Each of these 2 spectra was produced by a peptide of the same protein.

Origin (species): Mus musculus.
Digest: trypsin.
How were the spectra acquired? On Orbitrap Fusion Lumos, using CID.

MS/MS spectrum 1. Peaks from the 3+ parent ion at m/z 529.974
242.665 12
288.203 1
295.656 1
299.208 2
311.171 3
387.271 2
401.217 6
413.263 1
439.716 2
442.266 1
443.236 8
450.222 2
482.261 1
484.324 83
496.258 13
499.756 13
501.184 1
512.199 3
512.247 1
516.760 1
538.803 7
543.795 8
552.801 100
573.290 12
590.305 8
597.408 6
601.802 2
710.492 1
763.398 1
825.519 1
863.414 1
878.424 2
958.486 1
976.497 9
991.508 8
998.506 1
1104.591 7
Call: KIAESSFDLLPVIR [99%]
Fragment assignments:
242.665 12 y(4)++
288.203 1 y(2)
295.656 1 n/a
299.208 2 y(5)++
311.171 3 n/a
387.271 2 y(3)
401.217 6 n/a
413.263 1 y(7)++
439.716 2 b(8)++
442.266 1 b(4)
443.236 8 n/a
450.222 2 n/a
482.261 1 n/a
484.324 83 y(4)
496.258 13 b(9)++
499.756 13 n/a
501.184 1 n/a
512.199 3 n/a
512.247 1 n/a
516.760 1 n/a
538.803 7 n/a
543.795 8 b(10)-H2O++
552.801 100 b(10)++
573.290 12 n/a
590.305 8 n/a
597.408 6 y(5)
601.802 2 n/a
710.492 1 y(6)
763.398 1 b(7)
825.519 1 y(7)
863.414 1 n/a
878.424 2 b(8)
958.486 1 n/a
976.497 9 n/a
991.508 8 b(9)
998.506 1 n/a
1104.591 7 b(10)

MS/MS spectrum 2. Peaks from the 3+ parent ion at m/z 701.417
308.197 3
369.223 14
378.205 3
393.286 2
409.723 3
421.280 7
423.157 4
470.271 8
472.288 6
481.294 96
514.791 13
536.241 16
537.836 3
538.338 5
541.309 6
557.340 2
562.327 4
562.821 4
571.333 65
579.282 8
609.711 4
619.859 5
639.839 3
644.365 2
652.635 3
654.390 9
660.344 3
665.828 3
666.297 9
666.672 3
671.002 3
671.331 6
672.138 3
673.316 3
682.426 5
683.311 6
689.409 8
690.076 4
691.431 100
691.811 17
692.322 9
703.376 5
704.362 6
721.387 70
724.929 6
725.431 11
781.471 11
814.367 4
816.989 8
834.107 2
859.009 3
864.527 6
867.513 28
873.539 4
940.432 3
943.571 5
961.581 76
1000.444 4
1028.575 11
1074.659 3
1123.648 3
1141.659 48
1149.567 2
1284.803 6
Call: QEVGPPLPPLLPPLIATPPR [99%]
Fragment assignments:
308.197 3 internal PPL
369.223 14 y(3)
378.205 3 n/a
393.286 2 n/a
409.723 3 n/a
421.280 7 internal LPPL
423.157 4 n/a
470.271 8 y(4)
472.288 6 y(9)-H2O++
481.294 96 y(9)++
514.791 13 n/a
536.241 16 n/a
537.836 3 y(10)++
538.338 5 n/a
541.309 6 y(5)
557.340 2 n/a
562.327 4 n/a
562.821 4 n/a
571.333 65 n/a
579.282 8 n/a
609.711 4 n/a
619.859 5 n/a
639.839 3 n/a
644.365 2 n/a
652.635 3 n/a
654.390 9 y(6)
660.344 3 n/a
665.828 3 n/a
666.297 9 n/a
666.672 3 n/a
671.002 3 n/a
671.331 6 n/a
672.138 3 n/a
673.316 3 n/a
682.426 5 y(13)-H2O++
683.311 6 n/a
689.409 8 n/a
690.076 4 n/a
691.431 100 y(13)++
691.811 17 n/a
692.322 9 n/a
703.376 5 b(7)-H2O
704.362 6 b(7)-NH3
721.387 70 b(7)
724.929 6 n/a
725.431 11 n/a
781.471 11 n/a
814.367 4 n/a
816.989 8 n/a
834.107 2 n/a
859.009 3 n/a
864.527 6 y(8)
867.513 28 n/a
873.539 4 y(17)++
940.432 3 n/a
943.571 5 y(9)-H2O
961.581 76 y(9)
1000.444 4 n/a
1028.575 11 b(10)
1074.659 3 y(10)
1123.648 3 b(11)-H2O
1141.659 48 b(11)
1149.567 2 n/a
1284.803 6 y(12)

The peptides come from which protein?
Little elongation complex subunit 1 (Ice1, E9Q286).